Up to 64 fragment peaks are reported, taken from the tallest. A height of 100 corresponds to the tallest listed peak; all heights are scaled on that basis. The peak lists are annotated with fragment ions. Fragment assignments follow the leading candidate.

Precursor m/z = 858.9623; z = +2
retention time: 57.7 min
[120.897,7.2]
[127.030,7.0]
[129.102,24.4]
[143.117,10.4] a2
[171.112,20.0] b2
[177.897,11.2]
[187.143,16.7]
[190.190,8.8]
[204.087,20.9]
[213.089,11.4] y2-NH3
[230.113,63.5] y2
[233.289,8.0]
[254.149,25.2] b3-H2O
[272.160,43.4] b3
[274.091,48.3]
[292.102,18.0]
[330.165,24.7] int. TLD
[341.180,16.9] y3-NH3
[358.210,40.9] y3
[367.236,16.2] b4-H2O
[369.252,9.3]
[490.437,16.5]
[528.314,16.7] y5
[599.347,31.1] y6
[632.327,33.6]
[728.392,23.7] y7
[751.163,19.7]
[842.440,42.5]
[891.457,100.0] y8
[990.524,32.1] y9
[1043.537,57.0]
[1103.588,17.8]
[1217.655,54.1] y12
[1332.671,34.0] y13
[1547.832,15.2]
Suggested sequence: AVTLDGGLVYEAGLKPN - confident, 99%
Mods: none
Molecular formula: C77H125N19O25
Monoisotopic mass: 1715.9094 Da
Matched intensity: 60%
Backbone bonds with an ion: 11 of 16
Protein: Serotransferrin (TF, Q29443)
Protein positions: 77-93

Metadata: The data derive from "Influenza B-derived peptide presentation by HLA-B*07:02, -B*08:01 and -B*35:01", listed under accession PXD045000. Derived from Homo sapiens. Sample conditions: strain: C1R.B*07:02; material: B-lymphoblastoid cells; genotype: transfected with HLA-B*07:02; treatment: uninfected; extract: HLA class I peptides immunopurified with W6/32 antibody; fraction: pool 2. No protease was used to prepare these peptides. Mass spectrometer used: Q Exactive.